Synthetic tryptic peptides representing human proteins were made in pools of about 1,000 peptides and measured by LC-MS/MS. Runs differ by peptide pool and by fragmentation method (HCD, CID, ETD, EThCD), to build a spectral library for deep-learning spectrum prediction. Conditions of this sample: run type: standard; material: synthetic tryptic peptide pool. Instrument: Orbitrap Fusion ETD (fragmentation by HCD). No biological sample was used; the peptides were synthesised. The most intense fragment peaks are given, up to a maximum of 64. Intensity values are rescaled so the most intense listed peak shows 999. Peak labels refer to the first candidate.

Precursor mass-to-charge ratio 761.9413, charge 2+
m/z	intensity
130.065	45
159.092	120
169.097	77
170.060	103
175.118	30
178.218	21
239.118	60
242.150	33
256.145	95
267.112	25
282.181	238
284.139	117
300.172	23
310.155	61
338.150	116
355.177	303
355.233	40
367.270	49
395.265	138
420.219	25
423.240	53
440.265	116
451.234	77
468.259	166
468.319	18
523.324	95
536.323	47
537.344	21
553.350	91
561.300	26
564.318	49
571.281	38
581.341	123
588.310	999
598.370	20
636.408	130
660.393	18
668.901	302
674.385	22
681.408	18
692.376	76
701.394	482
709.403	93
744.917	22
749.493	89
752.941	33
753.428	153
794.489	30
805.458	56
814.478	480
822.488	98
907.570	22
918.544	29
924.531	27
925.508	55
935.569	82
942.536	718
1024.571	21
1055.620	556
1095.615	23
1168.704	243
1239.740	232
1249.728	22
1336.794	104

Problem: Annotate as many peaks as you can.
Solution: 159.092: imm W, 169.097: internal-PA, 175.118: y1, 242.150: internal-LQ, 256.145: a2, 282.181: internal-PAL, 284.139: b2, 355.177: b3, 355.233: internal-LLQ, 395.265: internal-PALL, 420.219: y4, 440.265: a4, 468.259: b4, 468.319: internal-LLQL, 523.324: internal-PALLQ, 553.350: a5, 571.281: y6-NH3, 581.341: b5, 588.310: y6, 636.408: internal-PALLQL, 660.393: y13-NH3(2+), 668.901: y13(2+), 681.408: a6, 692.376: b6-NH3, 701.394: y7, 709.403: b6, 752.941: p-H2O(2+), 753.428: p-NH3(2+), 794.489: a7, 805.458: b7-NH3, 814.478: y8, 822.488: b7, 907.570: a8, 918.544: b8-NH3, 924.531: y9-H2O, 925.508: y9-NH3, 935.569: b8, 942.536: y9, 1055.620: y10, 1168.704: y11, 1239.740: y12, 1336.794: y13

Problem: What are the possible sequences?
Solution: WPALLQLIPASGTR - very high, 99%

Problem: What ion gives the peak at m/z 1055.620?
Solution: The peak at m/z 1055.620 comes from y10, that is, the last 10 residues (LQLIPASGTR), charge 1+.

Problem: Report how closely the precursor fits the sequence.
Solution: The calculated m/z comes out at 761.9407, for an error of +0.9 ppm.